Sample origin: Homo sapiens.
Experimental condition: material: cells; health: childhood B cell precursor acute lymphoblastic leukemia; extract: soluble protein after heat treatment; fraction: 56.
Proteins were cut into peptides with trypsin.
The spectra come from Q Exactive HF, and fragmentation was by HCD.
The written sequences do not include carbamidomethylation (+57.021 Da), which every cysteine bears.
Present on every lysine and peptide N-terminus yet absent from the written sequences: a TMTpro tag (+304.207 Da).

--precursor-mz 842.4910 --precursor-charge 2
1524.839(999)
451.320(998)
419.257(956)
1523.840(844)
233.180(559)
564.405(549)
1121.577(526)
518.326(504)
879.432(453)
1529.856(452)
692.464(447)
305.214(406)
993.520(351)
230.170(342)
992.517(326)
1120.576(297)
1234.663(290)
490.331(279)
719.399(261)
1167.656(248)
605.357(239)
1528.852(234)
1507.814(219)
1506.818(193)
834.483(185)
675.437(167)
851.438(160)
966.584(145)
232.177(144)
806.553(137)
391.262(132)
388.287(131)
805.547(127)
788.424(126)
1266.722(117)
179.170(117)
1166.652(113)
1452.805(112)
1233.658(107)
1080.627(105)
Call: NVSNCIQLK
Confidence in the match: almost certain, 99%
Close rivals: none
Matched intensity: 52% | Backbone bonds with an ion: 8 of 8 | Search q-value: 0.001 | Protein match: Malignant T-cell-amplified sequence 1 (MCTS1, Q9ULC4) | Protein positions: 10-18 | Taxon: Homo sapiens | Measured neutral mass: 1682.967 Da | Stretches of unproven order: none
Peaks accounted for:
ion	m/z
y(1)	451.320
b(1)	419.257
y(2)	564.405
b(2)	518.326
b(5)	879.432
y(3)	692.464
cleaved tag	305.214
b(6) isotope	993.520
b(6)	992.517
b(7)	1120.576
a(2)	490.331
b(4)	719.399
b(3)	605.357
y(3)-NH3	675.437
a(5)	851.438
a(1)	391.262
y(4)	805.547
y(7)	1166.652
b(8)	1233.658